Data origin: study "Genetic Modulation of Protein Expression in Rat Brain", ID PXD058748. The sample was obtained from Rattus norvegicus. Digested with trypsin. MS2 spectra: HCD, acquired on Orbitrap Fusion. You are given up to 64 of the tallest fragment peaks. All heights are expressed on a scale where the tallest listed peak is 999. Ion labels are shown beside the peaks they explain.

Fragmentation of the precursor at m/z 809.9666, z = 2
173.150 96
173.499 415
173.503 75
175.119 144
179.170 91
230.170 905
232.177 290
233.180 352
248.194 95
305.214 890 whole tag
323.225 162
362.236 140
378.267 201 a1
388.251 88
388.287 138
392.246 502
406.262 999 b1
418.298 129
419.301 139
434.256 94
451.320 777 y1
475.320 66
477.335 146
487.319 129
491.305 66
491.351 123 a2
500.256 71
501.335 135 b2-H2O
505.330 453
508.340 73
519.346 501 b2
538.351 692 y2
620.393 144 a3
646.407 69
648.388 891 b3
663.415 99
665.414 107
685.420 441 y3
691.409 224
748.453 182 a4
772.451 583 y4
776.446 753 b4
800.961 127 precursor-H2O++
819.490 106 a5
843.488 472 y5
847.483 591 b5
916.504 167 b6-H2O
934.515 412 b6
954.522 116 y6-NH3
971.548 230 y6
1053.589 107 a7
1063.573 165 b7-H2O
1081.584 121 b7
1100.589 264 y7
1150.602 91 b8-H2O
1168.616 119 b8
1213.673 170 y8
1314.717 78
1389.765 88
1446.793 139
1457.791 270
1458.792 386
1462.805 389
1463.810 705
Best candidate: (tmtpro)-TLEQASFSK(tmtpro)
Conf.: 99%
Modified residues: a TMTpro tag on the N-terminus and a TMTpro tag on K9
Theoretical neutral mass: 1617.9223 Da
Explained intensity: 59%
From protein: Methyltransferase like 7A, isoform CRA_a (Mettl7a, A6KCI6)
Precursor neutral mass: 1617.919 Da
Order not shown by the fragments: none